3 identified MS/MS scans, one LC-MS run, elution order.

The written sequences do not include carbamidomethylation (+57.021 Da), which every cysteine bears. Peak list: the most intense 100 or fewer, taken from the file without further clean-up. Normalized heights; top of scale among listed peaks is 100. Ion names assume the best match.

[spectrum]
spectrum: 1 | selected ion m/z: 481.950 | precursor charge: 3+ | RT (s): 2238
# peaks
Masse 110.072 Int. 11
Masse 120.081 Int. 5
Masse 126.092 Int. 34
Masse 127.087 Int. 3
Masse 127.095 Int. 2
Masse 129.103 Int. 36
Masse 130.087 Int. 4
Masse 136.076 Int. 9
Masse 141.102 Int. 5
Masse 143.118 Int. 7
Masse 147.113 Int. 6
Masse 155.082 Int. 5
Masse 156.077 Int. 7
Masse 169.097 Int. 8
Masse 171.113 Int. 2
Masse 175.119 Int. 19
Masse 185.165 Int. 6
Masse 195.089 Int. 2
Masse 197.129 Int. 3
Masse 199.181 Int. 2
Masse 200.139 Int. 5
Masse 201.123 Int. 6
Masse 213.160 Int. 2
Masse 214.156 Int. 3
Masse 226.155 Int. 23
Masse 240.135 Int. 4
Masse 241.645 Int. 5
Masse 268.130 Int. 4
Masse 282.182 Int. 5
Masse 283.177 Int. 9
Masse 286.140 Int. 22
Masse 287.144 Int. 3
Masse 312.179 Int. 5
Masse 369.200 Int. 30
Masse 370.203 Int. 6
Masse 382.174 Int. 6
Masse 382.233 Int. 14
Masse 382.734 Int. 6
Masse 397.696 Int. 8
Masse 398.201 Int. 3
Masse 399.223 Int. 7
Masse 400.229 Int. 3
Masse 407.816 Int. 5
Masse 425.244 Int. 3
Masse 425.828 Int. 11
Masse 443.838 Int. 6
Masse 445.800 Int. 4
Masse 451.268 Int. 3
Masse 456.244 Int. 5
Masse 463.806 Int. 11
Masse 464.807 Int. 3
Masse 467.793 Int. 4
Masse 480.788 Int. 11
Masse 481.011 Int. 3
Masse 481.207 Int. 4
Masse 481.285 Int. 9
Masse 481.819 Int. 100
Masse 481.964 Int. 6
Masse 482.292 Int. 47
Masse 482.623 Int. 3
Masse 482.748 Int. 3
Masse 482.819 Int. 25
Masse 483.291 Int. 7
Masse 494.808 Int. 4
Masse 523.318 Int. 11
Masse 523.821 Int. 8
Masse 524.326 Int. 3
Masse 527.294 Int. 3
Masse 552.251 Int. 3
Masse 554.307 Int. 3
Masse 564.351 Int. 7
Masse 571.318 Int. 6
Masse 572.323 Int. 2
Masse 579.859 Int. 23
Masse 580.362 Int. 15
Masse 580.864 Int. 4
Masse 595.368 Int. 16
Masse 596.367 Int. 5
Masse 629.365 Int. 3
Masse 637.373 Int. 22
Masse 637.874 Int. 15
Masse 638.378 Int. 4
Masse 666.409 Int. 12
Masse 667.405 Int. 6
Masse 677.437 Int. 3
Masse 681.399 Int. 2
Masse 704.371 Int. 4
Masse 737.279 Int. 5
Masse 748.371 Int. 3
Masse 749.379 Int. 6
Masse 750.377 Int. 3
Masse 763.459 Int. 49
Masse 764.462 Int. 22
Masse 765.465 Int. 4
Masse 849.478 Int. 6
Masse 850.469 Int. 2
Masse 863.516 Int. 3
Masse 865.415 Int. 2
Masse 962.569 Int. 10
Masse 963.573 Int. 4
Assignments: 175.119 (y1 +R), 312.179 (y2 +H), 369.200 (y3 +G), 241.645 (y4²⁺ +I), 595.368 (y5 +L), 666.409 (y6 +A), 763.459 (y7 +P), 382.233 (y7²⁺), 494.808 (y9²⁺ +PK), 523.318 (y10²⁺ +G), 579.859 (y11²⁺ +L), 637.373 (y12²⁺ +D), 171.113 (b1 +[Acetyl]-K), 286.140 (b2 +D), 399.223 (b3 +L), 456.244 (b4 +G), 681.399 (b6 +PK), 849.478 (b8 +PA), 425.244 (b8²⁺), 962.569 (b9 +L), 268.130 (b2-H2O), 143.118 (a1), 127.087 (internal-GP-CO), 141.102 (internal-PA-CO), 155.082 (internal-GP), 169.097 (internal-PA), 195.089 (internal-GH), 226.155 (internal-PK), 282.182 (internal-PAL), 283.177 (internal-GPK), 110.072 (imm H), 287.144 (b2 13C), 370.203 (y3 13C), 382.734 (y7²⁺ 13C), 400.229 (b3 13C), 523.821 (y10²⁺ 13C), 524.326 (y10²⁺ 13C2), 580.362 (y11²⁺ 13C), 580.864 (y11²⁺ 13C2), 596.367 (y5 13C), 637.874 (y12²⁺ 13C), 638.378 (y12²⁺ 13C2), 764.462 (y7 13C), 765.465 (y7 13C2), 963.573 (b9 13C)
Match: [Acetyl]-KDLGPKPALIGHR
Match confidence: good
Mods: acetylation on the N-terminus; Theoretical neutral mass: 1442.8358 Da; Share of listed intensity explained: 48%; Protein: Glycerophosphodiester phosphodiesterase domain-containing protein 5 (GDPD5, Q8WTR4); Position in protein: 222-234; Stretches of unproven order: P5-K6

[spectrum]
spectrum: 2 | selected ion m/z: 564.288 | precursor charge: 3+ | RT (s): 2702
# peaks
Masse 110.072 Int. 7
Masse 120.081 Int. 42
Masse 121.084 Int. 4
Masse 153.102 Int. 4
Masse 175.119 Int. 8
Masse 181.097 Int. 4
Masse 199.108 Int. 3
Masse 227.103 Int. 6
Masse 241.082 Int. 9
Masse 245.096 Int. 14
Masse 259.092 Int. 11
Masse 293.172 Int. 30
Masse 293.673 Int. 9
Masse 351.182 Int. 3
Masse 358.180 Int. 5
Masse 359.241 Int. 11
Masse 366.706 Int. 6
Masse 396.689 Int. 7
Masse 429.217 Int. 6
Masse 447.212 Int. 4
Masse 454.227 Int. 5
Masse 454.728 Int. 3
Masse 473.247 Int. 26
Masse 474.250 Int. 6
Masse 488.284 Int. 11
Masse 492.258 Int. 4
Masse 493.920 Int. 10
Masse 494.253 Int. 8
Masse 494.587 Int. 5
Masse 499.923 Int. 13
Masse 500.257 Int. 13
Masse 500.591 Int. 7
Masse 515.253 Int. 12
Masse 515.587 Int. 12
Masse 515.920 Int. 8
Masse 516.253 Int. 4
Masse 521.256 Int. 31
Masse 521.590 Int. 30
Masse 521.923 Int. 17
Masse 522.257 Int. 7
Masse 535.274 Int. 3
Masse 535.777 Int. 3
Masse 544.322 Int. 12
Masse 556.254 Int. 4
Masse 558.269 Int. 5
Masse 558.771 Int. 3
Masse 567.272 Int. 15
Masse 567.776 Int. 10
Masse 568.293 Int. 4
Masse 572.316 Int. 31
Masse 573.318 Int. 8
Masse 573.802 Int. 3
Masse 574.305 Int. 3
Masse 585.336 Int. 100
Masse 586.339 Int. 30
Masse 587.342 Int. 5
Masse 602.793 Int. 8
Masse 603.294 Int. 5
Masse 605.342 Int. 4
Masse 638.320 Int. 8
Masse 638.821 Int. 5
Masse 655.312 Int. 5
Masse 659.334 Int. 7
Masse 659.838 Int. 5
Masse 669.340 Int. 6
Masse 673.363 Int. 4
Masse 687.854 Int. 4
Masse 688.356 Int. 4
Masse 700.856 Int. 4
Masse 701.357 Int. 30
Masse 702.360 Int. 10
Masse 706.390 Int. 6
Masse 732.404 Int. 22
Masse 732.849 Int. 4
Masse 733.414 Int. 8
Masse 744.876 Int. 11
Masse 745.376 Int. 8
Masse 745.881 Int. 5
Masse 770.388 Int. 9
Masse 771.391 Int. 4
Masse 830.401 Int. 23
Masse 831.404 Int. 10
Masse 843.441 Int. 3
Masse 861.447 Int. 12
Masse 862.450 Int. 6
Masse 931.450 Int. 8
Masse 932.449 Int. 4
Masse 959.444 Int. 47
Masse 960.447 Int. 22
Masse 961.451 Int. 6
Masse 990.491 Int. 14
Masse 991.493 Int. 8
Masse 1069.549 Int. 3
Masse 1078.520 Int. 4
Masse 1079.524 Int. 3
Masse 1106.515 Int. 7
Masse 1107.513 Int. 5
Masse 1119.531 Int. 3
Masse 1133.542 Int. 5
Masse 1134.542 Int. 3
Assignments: 175.119 (y1 +R), 359.241 (y3 +LA), 488.284 (y4 +E), 585.336 (y5 +P), 293.172 (y5²⁺), 732.404 (y6 +F), 366.706 (y6²⁺), 861.447 (y7 +E), 990.491 (y8 +E), 1119.531 (y9 +E), 473.247 (b4), 572.316 (b5 +V), 701.357 (b6 +E), 351.182 (b6²⁺), 830.401 (b7 +E), 959.444 (b8 +E), 1106.515 (b9 +F), 843.441 (y7-H2O), 544.322 (a5), 673.363 (a6), 931.450 (a8), 1078.520 (a9), 199.108 (internal-PE-CO), 227.103 (internal-PE), 241.082 (internal-EE-H2O), 259.092 (internal-EE), 120.081 (imm F), 121.084 (imm F 13C), 293.673 (y5²⁺ 13C), 474.250 (b4 13C), 573.318 (b5 13C), 586.339 (y5 13C), 587.342 (y5 13C2), 702.360 (b6 13C), 733.414 (y6 13C), 831.404 (b7 13C), 862.450 (y7 13C), 932.449 (a8 13C), 960.447 (b8 13C), 961.451 (b8 13C2), 991.493 (y8 13C), 1079.524 (a9 13C), 1107.513 (b9 13C)
Match: RTTNVEEEFPELAR
Match confidence: firm
Mods: none; Theoretical neutral mass: 1689.8322 Da; Share of listed intensity explained: 60%; Protein: Glycerophosphodiester phosphodiesterase domain-containing protein 5 (GDPD5, Q8WTR4); Position in protein: 281-294; Stretches of unproven order: R1-N4, L12-A13

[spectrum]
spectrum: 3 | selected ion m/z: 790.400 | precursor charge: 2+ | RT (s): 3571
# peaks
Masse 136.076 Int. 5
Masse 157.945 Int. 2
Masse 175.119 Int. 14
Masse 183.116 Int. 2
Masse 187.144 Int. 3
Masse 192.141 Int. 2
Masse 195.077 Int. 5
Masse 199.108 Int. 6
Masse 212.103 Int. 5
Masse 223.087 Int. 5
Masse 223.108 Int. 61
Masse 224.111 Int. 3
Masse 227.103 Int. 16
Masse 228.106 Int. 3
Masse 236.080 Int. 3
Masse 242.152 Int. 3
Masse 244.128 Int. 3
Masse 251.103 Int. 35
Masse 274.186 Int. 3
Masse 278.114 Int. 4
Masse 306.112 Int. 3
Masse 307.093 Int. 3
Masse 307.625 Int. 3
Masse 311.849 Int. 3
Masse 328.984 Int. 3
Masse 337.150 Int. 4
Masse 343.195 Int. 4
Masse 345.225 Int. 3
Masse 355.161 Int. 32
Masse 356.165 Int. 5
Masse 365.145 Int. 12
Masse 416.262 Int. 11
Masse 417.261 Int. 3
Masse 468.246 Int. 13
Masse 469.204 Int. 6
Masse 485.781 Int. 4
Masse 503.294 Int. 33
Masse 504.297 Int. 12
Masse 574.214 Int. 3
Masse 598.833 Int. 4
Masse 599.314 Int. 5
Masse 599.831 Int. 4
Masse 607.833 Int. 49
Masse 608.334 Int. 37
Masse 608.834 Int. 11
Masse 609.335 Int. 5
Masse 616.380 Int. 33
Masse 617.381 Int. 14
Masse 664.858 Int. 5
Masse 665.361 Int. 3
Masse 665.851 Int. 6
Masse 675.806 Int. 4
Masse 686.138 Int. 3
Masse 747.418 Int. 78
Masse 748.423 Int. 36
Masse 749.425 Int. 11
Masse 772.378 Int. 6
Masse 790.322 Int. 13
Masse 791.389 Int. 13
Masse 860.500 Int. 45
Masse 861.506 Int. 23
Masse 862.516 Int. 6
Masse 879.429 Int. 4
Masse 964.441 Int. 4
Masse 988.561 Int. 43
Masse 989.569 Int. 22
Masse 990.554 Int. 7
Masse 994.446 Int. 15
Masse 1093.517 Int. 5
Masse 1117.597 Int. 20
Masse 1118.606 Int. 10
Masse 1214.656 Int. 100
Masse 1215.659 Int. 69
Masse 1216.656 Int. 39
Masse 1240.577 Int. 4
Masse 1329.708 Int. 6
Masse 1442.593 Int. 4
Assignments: 175.119 (y1 +R), 274.186 (y2 +V), 345.225 (y3 +A), 416.262 (y4 +A), 503.294 (y5 +S), 616.380 (y6 +L), 747.418 (y7 +M), 860.500 (y8 +I), 988.561 (y9 +Q), 1117.597 (y10 +E), 1214.656 (y11 +P), 607.833 (y11²⁺), 664.858 (y12²⁺ +N), 251.103 (b2 +SY), 365.145 (b3 +N), 485.781 (y9-H2O²⁺), 599.314 (y11-NH3²⁺), 574.214 (b5-NH3), 223.108 (a2), 337.150 (a3), 199.108 (internal-PE-CO), 212.103 (internal-NP), 227.103 (internal-PE), 242.152 (internal-QI), 278.114 (internal-YN), 343.195 (internal-LSAA), 355.161 (internal-PEQ), 468.246 (internal-PEQI), 469.204 (internal-NPEQ), 136.076 (imm Y), 224.111 (a2 13C), 228.106 (internal-PE 13C), 356.165 (internal-PEQ 13C), 417.261 (y4 13C), 504.297 (y5 13C), 608.334 (y11²⁺ 13C), 608.834 (y11²⁺ 13C2), 609.335 (y11²⁺ 13C3), 617.381 (y6 13C), 665.361 (y12²⁺ 13C), 748.423 (y7 13C), 749.425 (y7 13C2), 861.506 (y8 13C), 862.516 (y8 13C2), 989.569 (y9 13C), 1118.606 (y10 13C), 1215.659 (y11 13C), 1216.656 (y11 13C2)
Match: SYNPEQIMLSAAVR picked at isotope +1
Match confidence: good
Mods: none; Theoretical neutral mass: 1577.7872 Da; Share of listed intensity explained: 87%; Protein: Glycerophosphodiester phosphodiesterase domain-containing protein 5 (GDPD5, Q8WTR4); Position in protein: 527-540; Stretches of unproven order: S1-Y2

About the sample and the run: Organism: Homo sapiens. Digestion: trypsin. Ion dissociation was performed by HCD.